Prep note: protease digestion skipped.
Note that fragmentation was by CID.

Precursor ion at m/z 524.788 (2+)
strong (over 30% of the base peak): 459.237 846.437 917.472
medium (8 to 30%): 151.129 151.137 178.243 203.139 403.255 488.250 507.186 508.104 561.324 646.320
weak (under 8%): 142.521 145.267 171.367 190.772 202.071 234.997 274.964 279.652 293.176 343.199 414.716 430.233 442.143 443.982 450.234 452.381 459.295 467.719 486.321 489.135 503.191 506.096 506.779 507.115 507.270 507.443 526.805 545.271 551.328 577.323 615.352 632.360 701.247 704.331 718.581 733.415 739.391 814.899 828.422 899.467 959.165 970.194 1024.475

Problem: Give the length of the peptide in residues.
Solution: 11 residues.

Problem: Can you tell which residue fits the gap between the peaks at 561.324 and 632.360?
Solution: Gap: 71.036 | Match: alanine (A) | Residue mass: 71.037

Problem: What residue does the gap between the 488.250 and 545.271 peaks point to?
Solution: The peaks are 57.021 apart, matching glycine (G) with residue mass 57.021.

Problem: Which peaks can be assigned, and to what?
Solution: y2 +AL (203.14); y4 +SL (403.26); y6 +GT (561.32); y7 +A (632.36); y8 +T (733.42); b5 (488.25); b6 +G (545.27); b7 +T (646.32); b9 +SL (846.44); b10 +A (917.47); b9-H2O (828.42); b10-H2O (899.47)

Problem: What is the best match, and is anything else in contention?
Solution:
1. APFTAGTSLAL 0.99

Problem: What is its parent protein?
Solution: Apolipoprotein L3 (APOL3, O95236), residues 209 to 219.

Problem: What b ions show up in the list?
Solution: b5, b6, b7, b9 and b10.

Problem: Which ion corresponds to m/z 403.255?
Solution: Identity of m/z 403.255: y4 - the last 4 residues (SLAL), charge 1+.

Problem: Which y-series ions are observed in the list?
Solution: y2, y4, y6, y7 and y8.